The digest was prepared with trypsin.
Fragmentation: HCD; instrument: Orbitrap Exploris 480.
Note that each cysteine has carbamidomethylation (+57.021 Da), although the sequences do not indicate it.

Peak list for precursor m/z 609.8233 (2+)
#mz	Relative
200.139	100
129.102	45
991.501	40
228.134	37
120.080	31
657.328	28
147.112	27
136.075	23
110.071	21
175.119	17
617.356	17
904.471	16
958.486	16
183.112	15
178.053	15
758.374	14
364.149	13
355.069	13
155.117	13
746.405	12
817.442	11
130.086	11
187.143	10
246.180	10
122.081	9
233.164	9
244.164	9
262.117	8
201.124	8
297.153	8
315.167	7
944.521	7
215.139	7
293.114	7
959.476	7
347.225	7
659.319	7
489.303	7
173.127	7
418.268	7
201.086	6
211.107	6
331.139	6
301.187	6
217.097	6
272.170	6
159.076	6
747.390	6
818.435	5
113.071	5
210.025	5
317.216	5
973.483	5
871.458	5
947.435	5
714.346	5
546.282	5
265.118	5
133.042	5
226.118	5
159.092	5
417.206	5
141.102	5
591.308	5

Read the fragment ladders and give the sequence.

With m/z 609.8233 and charge 2+, the precursor has a neutral mass of 1217.632 Da.

For the y series, read from the C-terminus and start from water plus a proton (19.018):
y1 147.112: +128.094 = K
y2 246.180: +99.068 = V
y3 347.225: +101.045 = T
y4 418.268: +71.043 = A
y5 489.303: +71.035 = A
y ion 617.356: +128.053 = a gap (could be Q, or A + G, in either order)
y ion 746.405: +129.049 = E
y ion 817.442: +71.037 = A
y ion 904.471: +87.029 = S
y ion 991.501: +87.030 = S
Gap between the last y ion and the whole peptide (MH+): 227.14 = a gap (could be A + R, or L/I + N, or Q + V, in either order)

Reading the b ions from the N-terminus, with a proton (1.007) as the start:
b2 228.134: +227.127 = a gap (could be A + R, or L/I + N, or Q + V, in either order)
b3 315.167: +87.033 = S

Sequence with mass gaps: {227.127}SSAE{128.053}AATVK.

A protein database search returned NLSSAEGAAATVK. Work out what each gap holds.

- NL: calculated 227.127, observed 227.127
- GA: calculated 128.059, observed 128.053
The whole peptide comes to 1217.625 Da, against 1217.632 measured.

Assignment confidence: 0.99
Annotation: y1-H2O = 129.102; y1-NH3 = 130.086; y1 = 147.112; internal SA = 159.076; internal LS-CO = 173.127; internal LS-H2O = 183.112; a2 = 200.139; internal AE = 201.086; internal LS = 201.124; b2-NH3 = 211.107; b2 = 228.134; y2 = 246.180; b3-H2O = 297.153; b3 = 315.167; y3 = 347.225; y4 = 418.268; y5 = 489.303; y7 = 617.356; y8 = 746.405; y9 = 817.442; y10 = 904.471; y11-H2O = 973.483; y11 = 991.501